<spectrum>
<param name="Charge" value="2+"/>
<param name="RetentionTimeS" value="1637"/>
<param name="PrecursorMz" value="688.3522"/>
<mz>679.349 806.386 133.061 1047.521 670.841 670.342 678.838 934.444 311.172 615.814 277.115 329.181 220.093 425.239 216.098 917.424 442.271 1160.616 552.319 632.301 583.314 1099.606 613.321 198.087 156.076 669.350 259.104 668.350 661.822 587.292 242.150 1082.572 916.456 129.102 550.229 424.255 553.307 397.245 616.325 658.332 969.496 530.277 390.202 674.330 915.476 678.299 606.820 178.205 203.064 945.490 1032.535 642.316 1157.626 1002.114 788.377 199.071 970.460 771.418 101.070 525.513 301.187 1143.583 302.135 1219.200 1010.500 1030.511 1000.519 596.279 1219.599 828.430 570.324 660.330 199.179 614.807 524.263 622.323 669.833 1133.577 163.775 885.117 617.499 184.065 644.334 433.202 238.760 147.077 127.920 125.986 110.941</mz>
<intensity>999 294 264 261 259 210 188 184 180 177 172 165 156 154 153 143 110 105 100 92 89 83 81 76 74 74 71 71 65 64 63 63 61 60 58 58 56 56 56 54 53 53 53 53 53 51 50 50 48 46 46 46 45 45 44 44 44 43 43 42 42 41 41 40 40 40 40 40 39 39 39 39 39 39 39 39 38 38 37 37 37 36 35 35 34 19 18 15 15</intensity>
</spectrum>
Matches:
* QSILQKQC(cam)LGSN: secure
Theoretical neutral mass: 1374.6925 Da | Error: -2.0 ppm | Bond coverage: 10 of 11
Annotation:
a1	101.070
y1	133.061
b2-H2O	198.087
b2-NH3	199.071
y2-NH3	203.064
b2	216.098
y2	220.093
int LQ	242.150
y3-H2O	259.104
y3	277.115
a3	301.187
b3-H2O	311.172
b3	329.181
y4	390.202
b4-H2O	424.255
b4-NH3	425.239
b4	442.271
y9^2+	524.263
int KQC(cam)L	530.277
y5	550.229
b5-H2O	552.319
b5-NH3	553.307
b5	570.324
b11-H2O^2+	613.321
y11-NH3^2+	615.814
b11^2+	622.323
y6	678.299
parent-H2O^2+	679.349
y7-H2O	788.377
y7	806.386
y8-NH3	917.424
y8	934.444
b8-NH3	969.496
y9-NH3	1030.511
y9	1047.521
b9-NH3	1082.572
b9	1099.606
y10-NH3	1143.583
y10	1160.616

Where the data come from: Sample conditions: run type: standard. Spectra were acquired by HCD fragmentation. Sample: chemically synthesised peptides.